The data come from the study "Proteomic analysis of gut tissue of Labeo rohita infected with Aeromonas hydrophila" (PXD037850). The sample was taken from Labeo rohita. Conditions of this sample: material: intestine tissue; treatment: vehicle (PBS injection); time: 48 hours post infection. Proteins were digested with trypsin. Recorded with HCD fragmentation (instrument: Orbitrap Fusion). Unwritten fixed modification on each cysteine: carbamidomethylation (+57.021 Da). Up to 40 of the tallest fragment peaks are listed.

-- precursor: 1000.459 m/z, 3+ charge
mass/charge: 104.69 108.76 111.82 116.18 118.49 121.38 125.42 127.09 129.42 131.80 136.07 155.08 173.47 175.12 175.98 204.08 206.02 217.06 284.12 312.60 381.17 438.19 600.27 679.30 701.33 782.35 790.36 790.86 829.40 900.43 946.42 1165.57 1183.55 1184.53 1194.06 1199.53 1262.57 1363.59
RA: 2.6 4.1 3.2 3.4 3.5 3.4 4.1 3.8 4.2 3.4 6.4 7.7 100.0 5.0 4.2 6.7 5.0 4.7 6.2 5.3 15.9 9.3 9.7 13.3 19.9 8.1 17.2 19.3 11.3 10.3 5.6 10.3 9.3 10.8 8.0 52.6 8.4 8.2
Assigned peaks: 127.09 = a2 | 155.08 = b2 | 175.12 = y1 | 284.12 = P(ox)GP(ox) internal | 381.17 = PP(ox)GP(ox) internal | 438.19 = b5 | 600.27 = y13 2+ | 679.30 = b8 | 701.33 = y7 | 790.36 = y17 2+ | 790.86 = y17 2+ iso1 | 829.40 = y9 | 900.43 = y10 | 1199.53 = y13 | 1262.57 = b14
Best hit: GPP(ox)GP(ox)PGSPGPQGFTGPPGEP(ox)GEAGAP(ox)GAMGPR
Estimated confidence: 20%
Also possible: GPP(ox)GPP(ox)GSPGPQGFTGPPGEP(ox)GEAGAPGAM(ox)GPR (prob. 10%)
Precursor neutral mass: 2998.355 Da